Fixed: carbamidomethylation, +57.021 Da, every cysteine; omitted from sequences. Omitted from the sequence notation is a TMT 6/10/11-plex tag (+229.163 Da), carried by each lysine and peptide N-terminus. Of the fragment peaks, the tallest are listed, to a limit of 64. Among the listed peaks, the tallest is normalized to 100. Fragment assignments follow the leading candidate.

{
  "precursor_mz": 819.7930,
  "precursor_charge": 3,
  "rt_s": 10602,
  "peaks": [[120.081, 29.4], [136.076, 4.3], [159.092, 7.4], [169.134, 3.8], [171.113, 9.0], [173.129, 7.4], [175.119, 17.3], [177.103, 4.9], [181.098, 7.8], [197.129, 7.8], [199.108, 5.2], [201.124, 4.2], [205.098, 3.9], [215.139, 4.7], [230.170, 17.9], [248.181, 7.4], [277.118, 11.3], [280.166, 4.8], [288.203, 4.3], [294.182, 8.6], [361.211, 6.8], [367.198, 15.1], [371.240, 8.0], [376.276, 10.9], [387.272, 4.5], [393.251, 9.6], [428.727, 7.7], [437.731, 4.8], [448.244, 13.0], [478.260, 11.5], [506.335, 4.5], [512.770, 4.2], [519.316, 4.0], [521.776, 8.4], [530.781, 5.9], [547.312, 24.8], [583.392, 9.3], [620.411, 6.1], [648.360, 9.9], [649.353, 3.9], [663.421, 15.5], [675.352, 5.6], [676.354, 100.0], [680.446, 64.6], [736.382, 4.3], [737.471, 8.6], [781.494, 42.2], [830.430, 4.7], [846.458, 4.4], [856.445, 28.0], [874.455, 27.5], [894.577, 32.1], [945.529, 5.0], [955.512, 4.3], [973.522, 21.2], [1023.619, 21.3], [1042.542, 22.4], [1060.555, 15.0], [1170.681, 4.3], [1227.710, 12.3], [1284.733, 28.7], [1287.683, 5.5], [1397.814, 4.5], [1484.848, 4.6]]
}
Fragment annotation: 120.081 (imm. F), 169.134 (internal-PV-28), 171.113 (internal-LG), 173.129 (internal-TV-28), 175.119 (y(1)), 177.103 (internal-GF-28), 181.098 (internal-PT-18), 197.129 (internal-PV), 199.108 (internal-PT), 201.124 (internal-TV), 205.098 (internal-GF), 215.139 (internal-IT), 230.170 (intact tag), 277.118 (internal-FE), 288.203 (y(2)), 294.182 (internal-PPV), 361.211 (b(1)), 387.272 (y(3)), 393.251 (internal-PPVV), 448.244 (b(2)), 506.335 (internal-PPVVL), 519.316 (a(3)), 547.312 (b(3)), 583.392 (y(5)), 648.360 (a(4)), 663.421 (y(6)-17), 676.354 (b(4)), 680.446 (y(6)), 781.494 (y(7)), 846.458 (a(6)), 856.445 (b(6)-18), 874.455 (b(6)), 894.577 (y(8)), 945.529 (a(7)), 955.512 (b(7)-18), 973.522 (b(7)), 1023.619 (y(9)), 1042.542 (b(8)-18), 1060.555 (b(8)), 1170.681 (y(10)), 1227.710 (y(11)), 1284.733 (y(12)), 1287.683 (b(11)), 1397.814 (y(13)), 1484.848 (y(14))
Match: MSVQ[+0.9840]PTVSLGGFEITPPVVLR
Confidence in the match: 99%
Modifications: deamidation on Q4; Intensity explained: 84%; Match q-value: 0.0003; Protein's organism: Homo sapiens; Residues whose order the peaks leave open: P5-T6, P17-V18

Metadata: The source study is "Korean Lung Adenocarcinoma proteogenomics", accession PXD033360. Sample origin: Homo sapiens. Sample conditions: material: lung tissue; clinical group: never-smoker lung adenocarcinoma without EGFR or ALK alteration; extract: tryptic peptides, high-pH reversed-phase fraction, global proteome; fraction: 10. Enzymatic digestion was performed using trypsin. Instrument: Q Exactive, HCD.